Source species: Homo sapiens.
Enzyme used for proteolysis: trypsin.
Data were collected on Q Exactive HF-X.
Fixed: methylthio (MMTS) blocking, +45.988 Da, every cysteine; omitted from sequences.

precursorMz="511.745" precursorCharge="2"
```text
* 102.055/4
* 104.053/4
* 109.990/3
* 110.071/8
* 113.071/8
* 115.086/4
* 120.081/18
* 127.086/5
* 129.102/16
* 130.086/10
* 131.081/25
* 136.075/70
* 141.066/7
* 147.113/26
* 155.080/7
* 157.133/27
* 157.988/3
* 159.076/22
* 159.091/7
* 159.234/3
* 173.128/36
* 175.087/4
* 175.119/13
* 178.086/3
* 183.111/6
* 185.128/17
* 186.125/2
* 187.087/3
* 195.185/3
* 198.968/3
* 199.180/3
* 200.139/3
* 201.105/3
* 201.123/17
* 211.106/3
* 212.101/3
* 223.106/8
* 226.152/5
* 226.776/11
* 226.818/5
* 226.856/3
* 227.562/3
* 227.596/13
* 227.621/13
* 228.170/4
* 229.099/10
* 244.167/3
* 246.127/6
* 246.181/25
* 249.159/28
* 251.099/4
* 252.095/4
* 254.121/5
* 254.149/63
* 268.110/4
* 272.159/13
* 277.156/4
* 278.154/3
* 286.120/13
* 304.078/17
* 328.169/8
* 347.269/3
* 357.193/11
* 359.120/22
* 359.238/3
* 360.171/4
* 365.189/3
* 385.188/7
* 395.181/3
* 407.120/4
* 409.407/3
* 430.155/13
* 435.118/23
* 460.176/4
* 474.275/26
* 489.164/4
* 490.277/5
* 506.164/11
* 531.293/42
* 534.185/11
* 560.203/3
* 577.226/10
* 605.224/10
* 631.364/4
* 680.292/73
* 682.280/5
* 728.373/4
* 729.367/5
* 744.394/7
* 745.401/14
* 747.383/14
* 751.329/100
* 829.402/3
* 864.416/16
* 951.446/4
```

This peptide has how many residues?
10 amino acid residues.

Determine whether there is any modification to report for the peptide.
No modification to report.

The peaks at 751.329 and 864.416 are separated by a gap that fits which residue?
The step is 113.087; leucine or isoleucine (L/I) has residue mass 113.084 and matches it.

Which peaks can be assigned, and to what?
147.113: y1+
246.181: y2+
474.275: y4+
531.293: y5+
680.292: y6+
751.329: y7+
864.416: y8+
951.446: y9+
159.076: b2+
272.159: b3+
129.102: y1-H2O+
130.086: y1-NH3+
228.170: y2-H2O+
141.066: b2-H2O+
254.149: b3-H2O+
131.081: a2+
244.167: a3+
286.120: internal GPM
304.078: internal CGP
328.169: internal PMV
385.188: internal GPMV
435.118: internal CGPM
104.053: M immonium

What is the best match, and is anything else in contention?
ASLACGPMVK
Confidence: almost certain, 99%
Runners-up: none close

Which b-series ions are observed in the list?
b2 and b3.

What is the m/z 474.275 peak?
m/z 474.275 = y4+; the last 4 residues (PMVK), charge 1+.